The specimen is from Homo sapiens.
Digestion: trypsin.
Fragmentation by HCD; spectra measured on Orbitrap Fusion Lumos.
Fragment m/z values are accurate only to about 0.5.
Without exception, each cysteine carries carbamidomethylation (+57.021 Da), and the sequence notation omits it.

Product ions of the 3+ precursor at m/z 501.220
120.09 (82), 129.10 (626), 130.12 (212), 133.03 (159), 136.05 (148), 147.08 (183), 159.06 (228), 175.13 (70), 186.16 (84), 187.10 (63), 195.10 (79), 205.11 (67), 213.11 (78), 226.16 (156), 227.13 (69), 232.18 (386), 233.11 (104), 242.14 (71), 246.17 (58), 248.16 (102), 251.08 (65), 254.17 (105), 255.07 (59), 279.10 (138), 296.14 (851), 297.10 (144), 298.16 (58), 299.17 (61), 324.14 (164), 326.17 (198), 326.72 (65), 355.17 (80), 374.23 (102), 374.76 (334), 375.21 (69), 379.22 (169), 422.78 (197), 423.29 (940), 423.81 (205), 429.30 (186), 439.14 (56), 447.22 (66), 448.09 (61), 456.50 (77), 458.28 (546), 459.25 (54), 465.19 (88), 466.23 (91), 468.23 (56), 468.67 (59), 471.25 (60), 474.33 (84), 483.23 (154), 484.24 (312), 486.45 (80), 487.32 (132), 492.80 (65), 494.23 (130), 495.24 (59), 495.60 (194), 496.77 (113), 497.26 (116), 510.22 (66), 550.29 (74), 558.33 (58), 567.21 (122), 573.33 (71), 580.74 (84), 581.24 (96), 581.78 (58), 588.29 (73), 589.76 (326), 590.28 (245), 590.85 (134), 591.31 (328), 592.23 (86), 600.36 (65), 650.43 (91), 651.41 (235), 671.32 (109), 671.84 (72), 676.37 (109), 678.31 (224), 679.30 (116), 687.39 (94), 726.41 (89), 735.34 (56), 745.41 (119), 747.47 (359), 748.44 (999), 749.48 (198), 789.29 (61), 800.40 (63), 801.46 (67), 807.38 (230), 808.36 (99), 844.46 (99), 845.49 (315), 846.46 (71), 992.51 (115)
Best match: CYWGKESPDMTK (confidence 99%)
Modified residues: only the fixed ones; Elemental formula: C65H96N16O21S2; Explained intensity: 28%; Backbone bonds with an ion: 10 of 11; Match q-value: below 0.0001; Observed mass: 1500.638 Da
Labelled peaks:
129.10: y1-H2O
133.03: a1
136.05: imm. Y
147.08: y1
159.06: imm. W
248.16: y2
296.14: a2
324.14: b2
379.22: y3
468.23: y8++
494.23: y4
495.24: y4 isotope
510.22: b3
567.21: b4
573.33: y5-H2O
589.76: y10++
591.31: y5
592.23: y5 isotope
671.32: y11++
807.38: y7
808.36: y7 isotope
992.51: y9